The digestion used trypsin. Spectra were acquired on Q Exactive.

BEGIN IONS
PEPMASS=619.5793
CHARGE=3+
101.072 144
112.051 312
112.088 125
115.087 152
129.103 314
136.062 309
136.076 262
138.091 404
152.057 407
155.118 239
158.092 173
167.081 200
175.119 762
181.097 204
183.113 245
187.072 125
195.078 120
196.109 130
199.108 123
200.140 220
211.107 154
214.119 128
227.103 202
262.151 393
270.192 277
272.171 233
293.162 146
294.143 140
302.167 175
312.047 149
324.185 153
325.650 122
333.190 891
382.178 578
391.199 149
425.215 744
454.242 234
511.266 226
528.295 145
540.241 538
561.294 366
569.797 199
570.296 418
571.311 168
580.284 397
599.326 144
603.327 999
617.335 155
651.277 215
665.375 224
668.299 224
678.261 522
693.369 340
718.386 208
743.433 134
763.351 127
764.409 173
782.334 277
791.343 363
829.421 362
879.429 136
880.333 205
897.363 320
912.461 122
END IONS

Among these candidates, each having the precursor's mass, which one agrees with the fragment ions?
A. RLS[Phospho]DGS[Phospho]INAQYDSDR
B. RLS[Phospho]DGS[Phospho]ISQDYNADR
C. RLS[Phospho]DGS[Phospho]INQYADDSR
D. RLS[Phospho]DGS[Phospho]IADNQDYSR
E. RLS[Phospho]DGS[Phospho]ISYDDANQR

D

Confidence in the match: very high, 99%
Assignments: 175.119 y1 | 425.215 y3 | 540.241 y4 | 678.261 b6-H3PO4 | 262.151 y2 | 791.343 b7-H3PO4 | 897.363 y7 | 270.192 b2 | 136.076 Y immonium | 454.242 b4-H3PO4 | 511.266 b5-H3PO4 | 668.299 y5 | 651.277 y5-NH3 | 158.092 y1-NH3 | 101.072 Q immonium | 112.088 R-NH3 immonium | 325.650 y5-H2O 2+